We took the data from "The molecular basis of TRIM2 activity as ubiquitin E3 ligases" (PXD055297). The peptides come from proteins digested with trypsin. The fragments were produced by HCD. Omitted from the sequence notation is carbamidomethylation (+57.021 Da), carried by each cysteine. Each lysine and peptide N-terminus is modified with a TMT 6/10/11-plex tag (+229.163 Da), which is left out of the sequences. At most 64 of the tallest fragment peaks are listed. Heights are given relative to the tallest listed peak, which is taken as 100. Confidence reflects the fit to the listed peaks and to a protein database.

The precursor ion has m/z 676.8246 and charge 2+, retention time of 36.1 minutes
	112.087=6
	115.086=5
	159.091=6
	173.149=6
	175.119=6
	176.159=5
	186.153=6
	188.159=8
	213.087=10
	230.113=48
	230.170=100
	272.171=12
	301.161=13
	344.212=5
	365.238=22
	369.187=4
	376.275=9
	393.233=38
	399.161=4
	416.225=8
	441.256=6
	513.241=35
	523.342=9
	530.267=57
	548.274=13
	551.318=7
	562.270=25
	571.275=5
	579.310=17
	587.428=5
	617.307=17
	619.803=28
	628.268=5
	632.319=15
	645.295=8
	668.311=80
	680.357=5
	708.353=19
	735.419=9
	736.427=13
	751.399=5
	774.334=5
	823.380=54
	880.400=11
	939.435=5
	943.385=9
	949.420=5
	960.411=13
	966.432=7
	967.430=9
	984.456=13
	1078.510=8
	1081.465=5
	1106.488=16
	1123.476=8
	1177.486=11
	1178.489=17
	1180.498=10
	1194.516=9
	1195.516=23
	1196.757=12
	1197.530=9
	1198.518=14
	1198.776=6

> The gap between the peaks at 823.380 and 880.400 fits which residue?
A residue mass of 57.021, that of glycine (G), matches the observed gap of 57.020.

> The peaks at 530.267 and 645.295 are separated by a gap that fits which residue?
Taking the difference yields 115.028, in agreement with aspartate (D), residue mass 115.027.

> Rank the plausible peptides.
YWEDGSRPN, probability 99%

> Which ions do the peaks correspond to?
R-NH3 immonium = 112.087, W immonium = 159.091, y2-NH3 = 213.087, y2 = 230.113, intact tag = 230.170, int(GSR) = 301.161, a1 = 365.238, y3-NH3 = 369.187, b1 = 393.233, y5-NH3 = 513.241, y5 = 530.267, a2 = 551.318, b7 2+ = 562.270, b2 = 579.310, y6-NH3 = 628.268, y6 = 645.295, precursor-NH3 2+ = 668.311, a3 = 680.357, b3 = 708.353, y7 = 774.334, b4 = 823.380, b5 = 880.400, a6 = 939.435, y8-NH3 = 943.385, b6-H2O = 949.420, y8 = 960.411, b6 = 967.430

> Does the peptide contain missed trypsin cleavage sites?
None present.